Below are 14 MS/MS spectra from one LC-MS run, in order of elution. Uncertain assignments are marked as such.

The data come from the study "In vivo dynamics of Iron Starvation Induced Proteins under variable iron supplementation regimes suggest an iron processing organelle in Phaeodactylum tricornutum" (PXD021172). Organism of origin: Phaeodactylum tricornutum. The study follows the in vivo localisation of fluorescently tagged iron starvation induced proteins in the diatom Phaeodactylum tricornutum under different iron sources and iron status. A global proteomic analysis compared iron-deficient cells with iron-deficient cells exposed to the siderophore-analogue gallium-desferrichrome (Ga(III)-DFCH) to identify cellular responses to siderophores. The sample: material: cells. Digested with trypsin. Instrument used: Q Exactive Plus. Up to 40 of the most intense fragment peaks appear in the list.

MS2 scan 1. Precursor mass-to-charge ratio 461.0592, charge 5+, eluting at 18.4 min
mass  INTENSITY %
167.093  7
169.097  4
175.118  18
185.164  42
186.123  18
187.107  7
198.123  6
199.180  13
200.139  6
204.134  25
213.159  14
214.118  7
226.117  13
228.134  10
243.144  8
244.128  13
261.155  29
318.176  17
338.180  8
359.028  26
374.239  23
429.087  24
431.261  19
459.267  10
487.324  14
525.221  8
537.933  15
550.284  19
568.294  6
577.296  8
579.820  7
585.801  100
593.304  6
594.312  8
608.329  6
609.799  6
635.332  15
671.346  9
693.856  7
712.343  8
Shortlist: no peptide assigned
Measured neutral mass: 2300.260 Da

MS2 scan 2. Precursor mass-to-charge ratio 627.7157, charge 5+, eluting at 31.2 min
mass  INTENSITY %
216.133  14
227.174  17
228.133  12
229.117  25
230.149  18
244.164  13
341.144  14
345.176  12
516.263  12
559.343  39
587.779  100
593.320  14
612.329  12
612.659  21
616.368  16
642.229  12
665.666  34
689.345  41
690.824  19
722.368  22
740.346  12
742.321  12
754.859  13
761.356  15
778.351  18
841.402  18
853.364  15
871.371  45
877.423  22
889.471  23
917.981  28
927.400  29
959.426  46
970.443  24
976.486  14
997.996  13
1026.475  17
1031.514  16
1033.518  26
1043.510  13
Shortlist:
1. TKDPNEGEVVAC(+57.02)GPGEKDVTGQLH(+57.02)PTTLK 20%
2. TKDPNEGEVVAC(+57.02)GPGEKD(+57.02)VTGQLHPTTLK 10%
3. TKDPNEGEVVAC(+57.02)GPGE(+57.02)KDVTGQLHPTTLK 10%
4. another sequence or form 60%
Measured neutral mass: 3133.542 Da
Fragment matches (first sequence): 229.117 (internal EV), 230.149 (b(2)), 341.144 (internal PNE), 345.176 (b(3)), 559.343 (y(5)), 593.320 (y(16)³⁺), 612.329 (y(17)³⁺), 612.659 (y(17)³⁺+i), 665.666 (y(18)³⁺), 689.345 (y(19)³⁺), 722.368 (y(20)³⁺), 853.364 (b(8)-H2O), 871.371 (b(8)), 889.471 (y(16)²⁺), 917.981 (y(17)²⁺), 970.443 (b(9)), 997.996 (y(18)²⁺), 1033.518 (y(19)²⁺)

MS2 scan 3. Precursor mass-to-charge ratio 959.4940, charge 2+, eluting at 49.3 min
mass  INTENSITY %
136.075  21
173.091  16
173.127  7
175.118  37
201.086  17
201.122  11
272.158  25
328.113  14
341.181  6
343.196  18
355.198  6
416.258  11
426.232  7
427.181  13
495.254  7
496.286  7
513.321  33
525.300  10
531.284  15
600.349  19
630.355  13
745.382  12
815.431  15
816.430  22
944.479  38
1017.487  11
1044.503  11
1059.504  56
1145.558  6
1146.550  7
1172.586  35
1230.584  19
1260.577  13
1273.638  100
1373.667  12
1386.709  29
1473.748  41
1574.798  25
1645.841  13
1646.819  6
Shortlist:
1. TGIATSITLDENTSPQIR picked at isotope +1 90%
Modifications: none; Bonds covered: 13 of 17; Measured neutral mass: 1916.973 Da (M+1 peak)
Fragment matches: 173.091 (internal AT), 173.127 (internal SI-CO), 175.118 (y(1)), 201.122 (internal SI), 272.158 (b(3)), 343.196 (b(4)), 416.258 (y(3)), 426.232 (b(5)-H2O), 496.286 (y(4)-NH3), 513.321 (y(4)), 531.284 (b(6)), 600.349 (y(5)), 815.431 (y(7)), 816.430 (y(7)+i), 944.479 (y(8)), 1059.504 (y(9)), 1172.586 (y(10)), 1273.638 (y(11)), 1386.709 (y(12)), 1473.748 (y(13)), 1574.798 (y(14)), 1645.841 (y(15))

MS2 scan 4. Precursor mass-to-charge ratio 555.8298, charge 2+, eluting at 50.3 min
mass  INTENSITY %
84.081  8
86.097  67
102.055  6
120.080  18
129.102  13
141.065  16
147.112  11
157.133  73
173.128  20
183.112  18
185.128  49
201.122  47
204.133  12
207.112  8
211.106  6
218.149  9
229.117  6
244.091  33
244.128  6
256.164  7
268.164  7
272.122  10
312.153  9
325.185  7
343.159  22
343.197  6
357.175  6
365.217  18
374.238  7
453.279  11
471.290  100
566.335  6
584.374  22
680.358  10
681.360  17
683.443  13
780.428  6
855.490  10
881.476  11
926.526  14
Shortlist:
1. ALAD(+57.02)VIPGLGK 90%
Modifications: carbamidomethylation on D4; Bonds covered: 8 of 10; Measured neutral mass: 1109.645 Da
Fragment matches: 84.081 (imm(K-NH3)), 86.097 (imm(L/I)), 129.102 (y(1)-H2O), 147.112 (y(1)), 157.133 (a(2)), 185.128 (b(2)), 204.133 (y(2)), 244.091 (internal AD(+57.02)), 244.128 (internal D(+57.02)V-CO), 256.164 (b(3)), 268.164 (internal IPG), 272.122 (internal D(+57.02)V), 325.185 (internal PGLG), 343.159 (internal AD(+57.02)V), 357.175 (internal LAD(+57.02)), 374.238 (y(4)), 471.290 (y(5)), 584.374 (y(6)), 683.443 (y(7)), 855.490 (y(8)), 926.526 (y(9))

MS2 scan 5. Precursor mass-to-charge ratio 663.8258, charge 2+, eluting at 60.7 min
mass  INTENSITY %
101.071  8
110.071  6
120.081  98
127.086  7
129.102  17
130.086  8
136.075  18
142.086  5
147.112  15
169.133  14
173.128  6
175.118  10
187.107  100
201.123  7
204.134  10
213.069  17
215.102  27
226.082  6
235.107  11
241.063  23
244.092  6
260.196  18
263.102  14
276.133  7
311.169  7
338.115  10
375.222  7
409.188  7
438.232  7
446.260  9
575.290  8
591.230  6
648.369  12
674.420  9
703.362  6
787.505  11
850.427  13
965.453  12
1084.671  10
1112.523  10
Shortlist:
1. C(+39.99)PPVNQPLSFGK 40%
2. another sequence or form 60%
Measured neutral mass: 1325.637 Da
Fragment matches: 101.071 (imm(Q)), 120.081 (imm(F)), 129.102 (y(1)-H2O), 130.086 (y(1)-NH3), 147.112 (y(1)), 173.128 (internal LS-CO), 187.107 (y(2)-NH3), 201.123 (internal LS), 204.134 (y(2)), 213.069 (a(2)), 235.107 (internal SF), 241.063 (b(2)), 311.169 (internal PVN), 338.115 (b(3)), 438.232 (y(4)), 648.369 (y(6))

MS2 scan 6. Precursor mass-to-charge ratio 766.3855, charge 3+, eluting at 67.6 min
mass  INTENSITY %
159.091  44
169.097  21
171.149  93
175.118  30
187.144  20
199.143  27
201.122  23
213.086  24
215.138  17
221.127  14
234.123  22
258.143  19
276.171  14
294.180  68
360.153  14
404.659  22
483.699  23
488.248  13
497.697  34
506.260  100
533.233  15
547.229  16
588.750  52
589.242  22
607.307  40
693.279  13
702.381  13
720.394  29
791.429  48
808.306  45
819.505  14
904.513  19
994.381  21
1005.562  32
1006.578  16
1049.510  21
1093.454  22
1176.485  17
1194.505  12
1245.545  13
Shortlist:
1. VVPAEEEHDWVTLALTPDFK picked at isotope +1 90%
Modifications: none; Bonds covered: 8 of 19; Measured neutral mass: 2296.135 Da (M+1 peak)
Fragment matches: 159.091 (imm(W)), 169.097 (internal PA), 171.149 (a(2)), 187.144 (internal TL-CO), 199.143 (b(2)), 201.122 (internal VT), 213.086 (internal PD), 215.138 (internal TL), 276.171 (y(2)-H2O), 294.180 (y(2)), 360.153 (internal PDF), 488.248 (y(4)-H2O), 506.260 (y(4)), 607.307 (y(5)), 693.279 (internal PAEEEH), 702.381 (y(6)-H2O), 720.394 (y(6)), 791.429 (y(7)), 904.513 (y(8)), 1005.562 (y(9)), 1049.510 (y(18)²⁺)

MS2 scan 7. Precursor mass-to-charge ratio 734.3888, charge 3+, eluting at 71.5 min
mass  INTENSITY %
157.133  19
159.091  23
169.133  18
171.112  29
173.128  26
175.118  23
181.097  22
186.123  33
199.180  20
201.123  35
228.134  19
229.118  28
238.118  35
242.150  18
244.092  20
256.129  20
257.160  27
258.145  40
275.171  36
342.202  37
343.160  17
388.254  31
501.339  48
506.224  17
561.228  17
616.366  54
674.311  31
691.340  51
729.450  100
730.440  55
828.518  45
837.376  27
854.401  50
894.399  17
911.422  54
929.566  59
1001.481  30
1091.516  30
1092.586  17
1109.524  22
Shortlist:
1. (+57.02)-KYDNLYGPTYTVLDLLQK 60%
2. K(+57.02)YDNLYGPTYTVLDLLQK 20%
3. another sequence or form 20%
Measured neutral mass: 2200.145 Da
Fragment matches (first sequence): 173.128 (internal TV-CO), 186.123 (b(1)), 201.123 (internal TV), 228.134 (internal NL), 229.118 (internal LD), 238.118 (internal GPT-H2O), 242.150 (internal LQ), 256.129 (internal GPT), 257.160 (y(2)-H2O), 258.145 (y(2)-NH3), 275.171 (y(2)), 342.202 (internal LDL), 343.160 (internal DNL), 388.254 (y(3)), 501.339 (y(4)), 506.224 (internal YDNL), 561.228 (b(4)-NH3), 616.366 (y(5)), 674.311 (b(5)-NH3), 691.340 (b(5)), 729.450 (y(6)), 828.518 (y(7)), 837.376 (b(6)-NH3), 854.401 (b(6)), 894.399 (b(7)-NH3), 911.422 (b(7)), 929.566 (y(8)), 1091.516 (b(9)-H2O), 1109.524 (b(9))

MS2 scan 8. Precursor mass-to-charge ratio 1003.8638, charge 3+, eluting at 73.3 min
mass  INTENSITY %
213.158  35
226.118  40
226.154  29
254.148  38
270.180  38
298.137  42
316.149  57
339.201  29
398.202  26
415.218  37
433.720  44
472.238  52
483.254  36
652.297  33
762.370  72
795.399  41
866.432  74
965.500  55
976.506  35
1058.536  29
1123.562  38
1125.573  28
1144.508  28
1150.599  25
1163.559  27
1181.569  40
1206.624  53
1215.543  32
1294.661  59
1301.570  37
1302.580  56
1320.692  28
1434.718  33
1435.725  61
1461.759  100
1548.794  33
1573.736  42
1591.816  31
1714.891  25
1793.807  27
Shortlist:
1. HGASVTELAVSELPGVPGAIFTIGTGNTAGGK picked at isotope +1 90%
Modifications: none; Bonds covered: 9 of 31; Measured neutral mass: 3008.570 Da (M+1 peak)
Fragment matches: 226.118 (internal PGA), 254.148 (internal PGV), 298.137 (internal VSE-H2O), 316.149 (internal VSE), 339.201 (internal PGAI), 398.202 (b(8)²⁺), 415.218 (internal TELA), 433.720 (b(9)²⁺), 483.254 (b(10)²⁺), 762.370 (y(9)), 795.399 (b(8)), 866.432 (b(9)), 965.500 (b(10)), 976.506 (y(11)), 1123.562 (y(12)), 1163.559 (b(12)-H2O), 1181.569 (b(12)), 1294.661 (b(13)), 1461.759 (y(16)), 1714.891 (y(19))

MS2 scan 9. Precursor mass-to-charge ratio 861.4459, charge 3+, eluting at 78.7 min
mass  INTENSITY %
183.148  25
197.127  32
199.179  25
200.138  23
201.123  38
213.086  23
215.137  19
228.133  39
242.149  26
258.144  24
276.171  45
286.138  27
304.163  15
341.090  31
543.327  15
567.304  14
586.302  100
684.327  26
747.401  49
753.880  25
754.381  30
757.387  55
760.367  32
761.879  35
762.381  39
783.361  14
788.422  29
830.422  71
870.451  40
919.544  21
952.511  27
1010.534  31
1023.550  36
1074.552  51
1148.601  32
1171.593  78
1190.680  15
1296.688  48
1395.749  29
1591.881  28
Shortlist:
1. (+57.02)-VFGPLGEIINENAPPFPSGEALEK 20%
2. VFGPLGE(+57.02)IINENAPPFPSGEALEK 15%
3. another sequence or form 65%
Measured neutral mass: 2581.316 Da
Fragment matches (first sequence): 258.144 (y(2)-H2O), 276.171 (a(2)), 304.163 (b(2)), 586.302 (y(11)²⁺), 757.387 (b(7)), 830.422 (y(8)), 1074.552 (y(10)), 1171.593 (y(11))

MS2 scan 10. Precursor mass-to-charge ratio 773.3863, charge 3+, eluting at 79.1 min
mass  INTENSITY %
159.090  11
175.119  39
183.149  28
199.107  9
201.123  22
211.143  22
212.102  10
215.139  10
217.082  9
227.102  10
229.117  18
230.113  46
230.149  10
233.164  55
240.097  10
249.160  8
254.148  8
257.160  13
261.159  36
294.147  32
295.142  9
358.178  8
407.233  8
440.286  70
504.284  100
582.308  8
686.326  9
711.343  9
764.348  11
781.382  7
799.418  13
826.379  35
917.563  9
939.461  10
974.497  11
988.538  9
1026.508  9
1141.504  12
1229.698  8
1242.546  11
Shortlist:
1. DKDVEVIYLTDSIDEYMLR picked at isotope +1 90%
Modifications: none; Bonds covered: 10 of 18; Measured neutral mass: 2317.137 Da (M+1 peak)
Fragment matches: 175.119 (y(1)), 227.102 (b(2)-NH3), 582.308 (y(4)), 686.326 (b(6)), 711.343 (y(5)), 799.418 (b(7)), 826.379 (y(6)), 939.461 (y(7)), 1026.508 (y(8)), 1141.504 (y(9)), 1242.546 (y(10))

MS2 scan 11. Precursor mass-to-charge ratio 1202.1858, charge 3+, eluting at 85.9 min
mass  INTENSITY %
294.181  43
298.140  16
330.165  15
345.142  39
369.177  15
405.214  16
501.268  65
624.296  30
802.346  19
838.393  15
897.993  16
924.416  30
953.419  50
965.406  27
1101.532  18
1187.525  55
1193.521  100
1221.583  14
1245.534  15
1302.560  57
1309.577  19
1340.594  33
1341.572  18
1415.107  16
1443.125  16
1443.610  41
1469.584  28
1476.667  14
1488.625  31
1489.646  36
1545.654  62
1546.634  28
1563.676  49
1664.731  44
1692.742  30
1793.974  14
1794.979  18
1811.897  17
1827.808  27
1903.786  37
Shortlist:
1. DITGGEFPGDFRNDYIDFGWDSFDE(+57.02)ETQFK 20%
2. DITGGEFPGDFRNDYIDFGWDSFDEE(+57.02)TQFK 20%
3. another sequence or form 60%
Measured neutral mass: 3603.536 Da
Fragment matches (first sequence): 294.181 (y(2)), 330.165 (b(3)), 345.142 (internal TGGE), 369.177 (b(4)-H2O), 405.214 (y(3)-NH3), 838.393 (y(6)), 953.419 (y(7)), 1187.525 (y(9)), 1302.560 (y(10)), 1443.125 (y(23)²⁺), 1488.625 (y(11)), 1545.654 (y(12)), 1692.742 (y(13)), 1903.786 (y(15)-NH3)

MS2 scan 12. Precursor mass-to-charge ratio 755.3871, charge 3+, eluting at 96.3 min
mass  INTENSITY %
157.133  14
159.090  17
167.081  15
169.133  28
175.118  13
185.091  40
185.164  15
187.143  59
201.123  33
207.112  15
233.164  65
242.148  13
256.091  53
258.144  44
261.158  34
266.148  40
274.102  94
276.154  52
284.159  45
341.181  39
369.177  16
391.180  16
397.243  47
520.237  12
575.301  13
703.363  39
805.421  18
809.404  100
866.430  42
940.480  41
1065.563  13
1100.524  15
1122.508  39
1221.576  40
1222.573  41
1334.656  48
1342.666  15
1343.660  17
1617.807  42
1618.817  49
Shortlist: none found
Measured neutral mass: 2263.139 Da

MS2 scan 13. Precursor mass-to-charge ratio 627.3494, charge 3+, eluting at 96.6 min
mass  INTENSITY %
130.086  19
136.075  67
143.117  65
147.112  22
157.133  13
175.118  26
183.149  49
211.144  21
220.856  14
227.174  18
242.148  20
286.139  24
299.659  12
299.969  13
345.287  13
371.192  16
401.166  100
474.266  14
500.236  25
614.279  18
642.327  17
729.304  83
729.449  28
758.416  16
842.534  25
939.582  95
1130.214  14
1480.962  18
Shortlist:
1. (+57.02)-IDDVNDIVPLLEQLVK 70%
2. another sequence or form 30%
Measured neutral mass: 1879.026 Da
Fragment matches: 130.086 (y(1)-NH3), 143.117 (a(1)), 147.112 (y(1)), 183.149 (internal PL-CO), 211.144 (internal PL), 227.174 (internal LL), 242.148 (internal QL), 286.139 (b(2)), 371.192 (internal LEQ), 401.166 (b(3)), 500.236 (b(4)), 614.279 (b(5)), 729.304 (b(6)), 729.449 (y(6)), 842.534 (y(7)), 939.582 (y(8))

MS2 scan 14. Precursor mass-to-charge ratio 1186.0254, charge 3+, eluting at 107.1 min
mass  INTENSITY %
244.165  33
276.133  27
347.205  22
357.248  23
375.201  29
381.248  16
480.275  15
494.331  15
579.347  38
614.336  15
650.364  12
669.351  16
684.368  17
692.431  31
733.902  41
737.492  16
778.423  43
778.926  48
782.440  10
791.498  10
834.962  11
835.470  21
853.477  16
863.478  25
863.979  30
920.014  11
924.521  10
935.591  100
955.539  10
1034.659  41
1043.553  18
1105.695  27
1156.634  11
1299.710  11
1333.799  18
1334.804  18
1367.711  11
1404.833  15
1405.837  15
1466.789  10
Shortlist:
1. FGAVPVSNTAVLAASVALGLAGALADLAVPTPALVLPK picked at isotope +1 90%
Modifications: none; Bonds covered: 12 of 37; Measured neutral mass: 3555.054 Da (M+1 peak)
Fragment matches: 244.165 (y(2)), 276.133 (b(3)), 347.205 (a(4)), 357.248 (y(3)), 375.201 (b(4)), 381.248 (internal LAVP), 494.331 (internal PALVL), 579.347 (internal PTPALV), 737.492 (y(7)), 935.591 (y(9)), 1034.659 (y(10)), 1043.553 (b(11)), 1105.695 (y(11)), 1156.634 (b(12)), 1333.799 (y(13)), 1334.804 (y(13)+i), 1367.711 (b(15)-H2O), 1404.833 (y(14)), 1405.837 (y(14)+i), 1466.789 (b(16)-H2O)